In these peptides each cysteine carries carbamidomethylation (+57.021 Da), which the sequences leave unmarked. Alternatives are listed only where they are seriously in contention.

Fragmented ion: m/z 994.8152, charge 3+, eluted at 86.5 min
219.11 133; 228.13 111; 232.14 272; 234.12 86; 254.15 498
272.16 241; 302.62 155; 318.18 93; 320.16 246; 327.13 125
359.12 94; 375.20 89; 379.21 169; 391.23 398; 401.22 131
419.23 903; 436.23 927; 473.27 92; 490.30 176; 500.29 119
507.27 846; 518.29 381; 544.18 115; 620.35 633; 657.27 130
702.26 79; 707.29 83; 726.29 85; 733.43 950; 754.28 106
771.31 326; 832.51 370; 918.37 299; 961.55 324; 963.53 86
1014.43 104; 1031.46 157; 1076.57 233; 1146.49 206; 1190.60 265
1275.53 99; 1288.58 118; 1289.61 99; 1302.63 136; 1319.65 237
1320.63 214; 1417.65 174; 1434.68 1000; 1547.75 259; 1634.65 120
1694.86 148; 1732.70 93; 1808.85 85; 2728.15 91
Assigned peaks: 232.14 = y2, 379.21 = y3, 436.23 = y4, 507.27 = y5, 620.35 = y6, 733.43 = y7, 832.51 = y8, 961.55 = y9, 1076.57 = y10, 1190.60 = y11, 1319.65 = y12, 1434.68 = y13, 1547.75 = y14, 1694.86 = y15, 1808.85 = y16, 272.16 = b3, 419.23 = b4, 518.29 = b5, 1288.58 = b12, 1302.63 = y12-NH3, 254.15 = b3-H2O, 401.22 = b4-H2O, 500.29 = b5-H2O, 1417.65 = b13-H2O, 391.23 = a4, 490.30 = a5, 219.11 = int AF, 228.13 = int LN, 318.18 = int AFV, 320.16 = int TAF, 327.13 = int PND, 359.12 = int DEN, 375.20 = int LNF, 544.18 = int PNDGC, 657.27 = int PNDGCL
ID: VTAFVPNDGCLNFIDENDEVLLAGFGR (prob. 99%)
PTMs: only the fixed ones
Molecular formula: C132H200N34O43S
Calculated mass: 2981.4229 Da
Mass error: +0.3 ppm
Backbone bonds with an ion: 18 of 26
Taxon: Aspergillus brasiliensis
Neutral mass: 2981.424 Da

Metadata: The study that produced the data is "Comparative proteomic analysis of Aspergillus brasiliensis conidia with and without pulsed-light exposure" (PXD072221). The sample derives from Aspergillus brasiliensis CBS 101740. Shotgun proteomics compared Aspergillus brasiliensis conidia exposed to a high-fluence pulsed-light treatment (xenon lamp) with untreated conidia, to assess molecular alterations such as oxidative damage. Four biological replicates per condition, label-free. Sample details: strain: CBS 101740; material: conidia; treatment: pulsed light; dose: 1.24 J/cm2. Proteolysis: trypsin. Data acquired on Q Exactive HF.